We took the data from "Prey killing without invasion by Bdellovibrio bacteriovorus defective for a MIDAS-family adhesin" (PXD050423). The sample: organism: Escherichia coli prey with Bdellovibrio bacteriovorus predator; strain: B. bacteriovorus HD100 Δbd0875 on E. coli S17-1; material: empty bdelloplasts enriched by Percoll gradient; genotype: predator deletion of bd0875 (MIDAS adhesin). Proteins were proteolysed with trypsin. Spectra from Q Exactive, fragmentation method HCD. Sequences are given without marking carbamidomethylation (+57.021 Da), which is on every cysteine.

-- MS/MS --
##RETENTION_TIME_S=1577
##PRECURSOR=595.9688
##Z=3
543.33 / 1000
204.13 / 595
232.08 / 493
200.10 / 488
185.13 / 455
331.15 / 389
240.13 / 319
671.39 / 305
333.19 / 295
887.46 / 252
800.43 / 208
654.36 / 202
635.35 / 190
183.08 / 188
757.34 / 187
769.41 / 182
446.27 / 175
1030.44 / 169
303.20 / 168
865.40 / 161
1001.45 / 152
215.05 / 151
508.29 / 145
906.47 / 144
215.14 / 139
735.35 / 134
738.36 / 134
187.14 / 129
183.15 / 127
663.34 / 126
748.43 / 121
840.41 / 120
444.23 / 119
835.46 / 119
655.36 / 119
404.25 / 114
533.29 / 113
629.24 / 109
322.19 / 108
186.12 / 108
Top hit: ACVLLNNNSEQPIGTR [50%]; else ACVILNNNSEQPIGTR [50%]
Fragment assignments (best match):
333.19: y3
446.27: y4
543.33: y5
671.39: y6
800.43: y7
887.46: y8
232.08: b2
331.15: b3
444.23: b4
654.36: y6-NH3
769.41: y14-NH3 2+